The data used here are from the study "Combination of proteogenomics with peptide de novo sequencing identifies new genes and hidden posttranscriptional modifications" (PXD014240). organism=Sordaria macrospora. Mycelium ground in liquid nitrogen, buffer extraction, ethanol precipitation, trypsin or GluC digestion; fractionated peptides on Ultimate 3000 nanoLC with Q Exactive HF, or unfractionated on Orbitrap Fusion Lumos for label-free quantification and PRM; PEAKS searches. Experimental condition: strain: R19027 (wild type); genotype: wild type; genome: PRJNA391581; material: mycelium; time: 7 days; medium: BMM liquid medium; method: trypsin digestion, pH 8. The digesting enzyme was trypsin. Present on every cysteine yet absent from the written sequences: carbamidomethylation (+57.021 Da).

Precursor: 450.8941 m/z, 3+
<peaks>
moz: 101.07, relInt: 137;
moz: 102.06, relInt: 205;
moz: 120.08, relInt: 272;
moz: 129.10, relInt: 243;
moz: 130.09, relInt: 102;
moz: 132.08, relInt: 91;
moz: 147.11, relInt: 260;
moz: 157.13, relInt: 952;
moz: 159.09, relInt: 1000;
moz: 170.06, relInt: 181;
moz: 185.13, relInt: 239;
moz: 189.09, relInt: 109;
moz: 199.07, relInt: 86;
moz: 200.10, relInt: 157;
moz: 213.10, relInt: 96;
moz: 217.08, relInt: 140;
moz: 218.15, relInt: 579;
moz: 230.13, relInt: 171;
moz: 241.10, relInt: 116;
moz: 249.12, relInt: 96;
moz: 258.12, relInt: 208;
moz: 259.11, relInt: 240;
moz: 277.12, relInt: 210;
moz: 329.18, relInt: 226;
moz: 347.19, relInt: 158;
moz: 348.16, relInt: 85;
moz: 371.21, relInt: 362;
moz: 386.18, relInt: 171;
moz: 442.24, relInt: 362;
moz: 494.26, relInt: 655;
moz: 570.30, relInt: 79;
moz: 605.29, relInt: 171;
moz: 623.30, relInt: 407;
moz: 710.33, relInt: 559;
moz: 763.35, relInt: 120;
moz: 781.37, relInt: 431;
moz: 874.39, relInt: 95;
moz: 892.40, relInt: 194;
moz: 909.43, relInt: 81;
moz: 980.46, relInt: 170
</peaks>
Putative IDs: {"ALWAQASEFEAK": "99%"}
PTMs: none | Chemical formula: C62H91N15O19 | Mass error: -0.8 ppm | Share of listed intensity explained: 93% | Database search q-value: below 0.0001 | Source protein: Fruit body lectin homologue (tap1, Q50IV4) | Residues: 106-117 | Taxon: Sordaria macrospora | Measured neutral mass: 1349.660 Da | Peptide ends: one end was not made by the enzyme | Order not fixed by the main ion series: A1-L2
What each peak is: 147.11 is y1 | 218.15 is y2 | 347.19 is y3 | 494.26 is y4 | 623.30 is y5 | 710.33 is y6 | 781.37 is y7 | 909.43 is y8 | 980.46 is y9 | 185.13 is b2 | 371.21 is b3 | 442.24 is b4 | 570.30 is b5 | 129.10 is y1-H2O | 130.09 is y1-NH3 | 329.18 is y3-H2O | 605.29 is y5-H2O | 763.35 is y7-H2O | 892.40 is y8-NH3 | 157.13 is a2 | 189.09 is int(SE-CO) | 199.07 is int(SE-H2O) | 200.10 is int(AQ) | 217.08 is int(SE) | 230.13 is int(WA-CO) | 249.12 is int(EF-CO) | 258.12 is int(WA) | 259.11 is int(EF-H2O) | 277.12 is int(EF) | 348.16 is int(FEA) | 386.18 is int(WAQ) | 102.06 is imm E | 120.08 is imm F | 159.09 is imm W